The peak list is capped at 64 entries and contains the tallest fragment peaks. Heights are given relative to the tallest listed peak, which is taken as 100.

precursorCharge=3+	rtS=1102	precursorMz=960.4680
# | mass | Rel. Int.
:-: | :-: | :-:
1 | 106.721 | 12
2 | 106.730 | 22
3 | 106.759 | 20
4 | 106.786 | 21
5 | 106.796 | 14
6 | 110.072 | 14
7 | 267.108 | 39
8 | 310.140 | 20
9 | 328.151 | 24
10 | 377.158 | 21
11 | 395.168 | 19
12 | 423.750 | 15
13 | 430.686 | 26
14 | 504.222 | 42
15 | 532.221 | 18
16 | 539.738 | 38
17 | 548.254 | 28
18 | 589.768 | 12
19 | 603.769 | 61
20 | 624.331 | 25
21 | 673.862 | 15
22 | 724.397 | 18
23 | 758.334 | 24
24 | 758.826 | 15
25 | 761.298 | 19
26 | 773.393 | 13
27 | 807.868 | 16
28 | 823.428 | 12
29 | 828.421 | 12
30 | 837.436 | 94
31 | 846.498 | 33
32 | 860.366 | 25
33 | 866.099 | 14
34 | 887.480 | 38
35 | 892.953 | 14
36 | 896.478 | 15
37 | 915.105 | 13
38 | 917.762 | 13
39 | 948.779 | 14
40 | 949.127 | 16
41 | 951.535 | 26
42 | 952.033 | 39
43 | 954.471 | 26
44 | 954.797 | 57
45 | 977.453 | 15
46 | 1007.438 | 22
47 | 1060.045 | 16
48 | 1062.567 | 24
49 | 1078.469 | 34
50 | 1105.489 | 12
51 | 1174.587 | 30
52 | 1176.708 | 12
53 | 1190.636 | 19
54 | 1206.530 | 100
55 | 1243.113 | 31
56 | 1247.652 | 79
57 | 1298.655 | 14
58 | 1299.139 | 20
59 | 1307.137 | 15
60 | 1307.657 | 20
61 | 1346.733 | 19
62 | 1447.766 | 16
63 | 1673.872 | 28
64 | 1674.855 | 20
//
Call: HEQHGGDVFAQPETVGGASEGPFNKRK - 99%
Mods: none; Molecular formula: C124H187N39O41; Precursor mass error: +2.6 ppm; Backbone bonds with an ion: 14 of 26; Source protein: Uncharacterized protein (Amuc_1129, B2UR70)
Peak labels: b11 (1206.530), y16^2 (837.436), y12 (1247.652), b11^2 (603.769), p-NH3^3 (954.797), b9^2 (504.222), b2 (267.108), b10^2 (539.738), b10 (1078.469), y7 (846.498), y24^2 (1243.113), y23^2 (1174.587), y16 (1673.872), p-H2O^3 (954.471), b8^2 (430.686), b8 (860.366), y12^2 (624.331), PET internal (328.151), b14-H2O^2 (758.334), y9 (1062.567), b9 (1007.438), b3-H2O (377.158), PET-H2O internal (310.140), y13 (1346.733), y11 (1190.636), b3 (395.168), b7 (761.298), y14^2 (724.397), b4 (532.221), y14 (1447.766), b15-H2O^2 (807.868), y20^2 (1060.045), y7^2 (423.750), b14-NH3^2 (758.826), y25^2 (1307.137), y13^2 (673.862), imm(H) (110.072), y17-NH3^2 (892.953), y16-H2O^2 (828.421)

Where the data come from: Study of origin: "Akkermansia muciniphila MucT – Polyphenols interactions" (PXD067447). The sample is from Akkermansia muciniphila ATCC BAA-835. Conditions of this sample: strain: MucT (ATCC BAA-835); material: cells; medium: basal medium; treatment: vehicle control; time: 21 h. The protease here was trypsin. The spectra come from Orbitrap Exploris 480, and fragmentation was by HCD.